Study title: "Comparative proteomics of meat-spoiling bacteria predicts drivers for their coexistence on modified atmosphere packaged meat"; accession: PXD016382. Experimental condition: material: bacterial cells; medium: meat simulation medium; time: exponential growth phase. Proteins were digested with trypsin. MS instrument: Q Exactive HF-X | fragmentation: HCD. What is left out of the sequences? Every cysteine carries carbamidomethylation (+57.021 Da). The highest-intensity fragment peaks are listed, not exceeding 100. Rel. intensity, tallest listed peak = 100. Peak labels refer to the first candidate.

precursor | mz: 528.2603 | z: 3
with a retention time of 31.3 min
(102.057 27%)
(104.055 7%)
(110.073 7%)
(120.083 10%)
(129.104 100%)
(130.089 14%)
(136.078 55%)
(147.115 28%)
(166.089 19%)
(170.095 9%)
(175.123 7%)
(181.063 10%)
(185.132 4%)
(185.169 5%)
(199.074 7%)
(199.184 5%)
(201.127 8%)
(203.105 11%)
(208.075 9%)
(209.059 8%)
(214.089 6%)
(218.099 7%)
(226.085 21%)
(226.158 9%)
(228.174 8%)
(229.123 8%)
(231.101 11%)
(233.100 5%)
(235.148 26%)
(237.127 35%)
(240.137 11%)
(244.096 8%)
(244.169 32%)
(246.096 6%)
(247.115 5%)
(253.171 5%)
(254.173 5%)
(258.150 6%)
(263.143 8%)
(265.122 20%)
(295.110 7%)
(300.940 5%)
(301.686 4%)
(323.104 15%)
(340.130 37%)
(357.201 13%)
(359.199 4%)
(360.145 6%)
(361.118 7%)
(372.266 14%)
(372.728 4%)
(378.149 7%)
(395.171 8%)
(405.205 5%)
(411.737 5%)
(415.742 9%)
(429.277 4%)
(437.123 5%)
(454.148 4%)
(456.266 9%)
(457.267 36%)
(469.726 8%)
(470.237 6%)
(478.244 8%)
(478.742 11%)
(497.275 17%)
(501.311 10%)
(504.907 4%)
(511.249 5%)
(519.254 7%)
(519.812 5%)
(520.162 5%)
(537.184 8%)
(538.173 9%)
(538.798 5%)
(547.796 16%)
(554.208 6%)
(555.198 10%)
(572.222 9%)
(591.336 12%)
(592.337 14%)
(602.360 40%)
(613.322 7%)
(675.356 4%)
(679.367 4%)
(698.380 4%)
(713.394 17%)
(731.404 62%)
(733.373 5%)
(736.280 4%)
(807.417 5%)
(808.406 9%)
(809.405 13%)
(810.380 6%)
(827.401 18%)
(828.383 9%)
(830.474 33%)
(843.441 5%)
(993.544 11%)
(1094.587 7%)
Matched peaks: 147.115 -> y1, 244.169 -> y2, 372.266 -> y3, 501.311 -> y4, 602.360 -> y5, 301.686 -> y5^2+, 731.404 -> y6, 830.474 -> y7, 415.742 -> y7^2+, 993.544 -> y8, 497.275 -> y8^2+, 1094.587 -> y9, 547.796 -> y9^2+, 613.322 -> y10^2+, 244.096 -> b2, 129.104 -> y1-H2O, 130.089 -> y1-NH3, 226.158 -> y2-H2O, 713.394 -> y6-H2O, 357.201 -> y6-H2O^2+, 538.798 -> y9-H2O^2+, 226.085 -> b2-H2O, 340.130 -> b3-H2O, 572.222 -> b5-H2O, 102.057 -> a1, 359.199 -> int(TEK), 360.145 -> int(ETE), 104.055 -> imm(M), 136.078 -> imm(Y)
Possible identities:
  ENNMTYVETEKPK (confidence 99%)
Mods: none | Precursor mass error: +15.5 ppm | Matched intensity: 50% | Bond coverage: 11 of 12 | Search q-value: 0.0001 | Species: Brochothrix thermosphacta | Observed mass: 1581.759 Da | Residues the ladder does not order: E1-N2